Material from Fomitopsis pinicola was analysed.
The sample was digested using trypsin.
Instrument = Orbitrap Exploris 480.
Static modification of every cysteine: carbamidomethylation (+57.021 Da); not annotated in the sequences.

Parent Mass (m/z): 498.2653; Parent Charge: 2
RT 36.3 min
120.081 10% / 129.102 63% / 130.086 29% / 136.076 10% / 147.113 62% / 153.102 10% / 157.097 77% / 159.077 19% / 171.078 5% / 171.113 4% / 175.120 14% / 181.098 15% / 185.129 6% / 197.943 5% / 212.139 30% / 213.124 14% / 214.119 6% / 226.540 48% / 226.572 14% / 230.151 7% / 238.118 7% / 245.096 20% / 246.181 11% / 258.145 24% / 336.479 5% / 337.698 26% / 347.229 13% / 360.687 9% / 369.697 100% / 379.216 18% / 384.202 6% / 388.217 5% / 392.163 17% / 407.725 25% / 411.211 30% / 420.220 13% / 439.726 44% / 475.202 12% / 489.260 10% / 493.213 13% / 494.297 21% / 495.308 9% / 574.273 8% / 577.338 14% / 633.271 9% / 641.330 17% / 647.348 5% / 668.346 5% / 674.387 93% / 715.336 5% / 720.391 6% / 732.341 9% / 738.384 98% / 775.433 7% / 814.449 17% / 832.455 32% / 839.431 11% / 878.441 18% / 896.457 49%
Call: VGTPM[Oxidation]FTVK - near certain, 99%
PTMs: oxidation on M5
Calculated mass: 994.5158 Da
Matched intensity: 75%
Measured neutral mass: 994.516 Da
Peak annotations: {"120.081": "immonium F", "129.102": "a2", "130.086": "y1-NH3", "147.113": "y1", "157.097": "b2", "159.077": "internal-GT", "230.151": "a3", "245.096": "internal-PM[Oxidation]", "246.181": "y2", "258.145": "b3", "337.698": "y6-CH4SO++", "347.229": "y3", "360.687": "y6-H2O++", "369.697": "y6++", "392.163": "internal-PM[Oxidation]F", "411.211": "y7-H2O++", "420.220": "y7++", "439.726": "y8-H2O++", "489.260": "prec-H2O++", "493.213": "internal-TPM[Oxidation]F", "494.297": "y4", "577.338": "y5-CH4SO", "641.330": "y5", "674.387": "y6-CH4SO", "732.341": "b7-H2O", "738.384": "y6", "775.433": "y7-CH4SO", "832.455": "y8-CH4SO", "839.431": "y7", "878.441": "y8-H2O", "896.457": "y8"}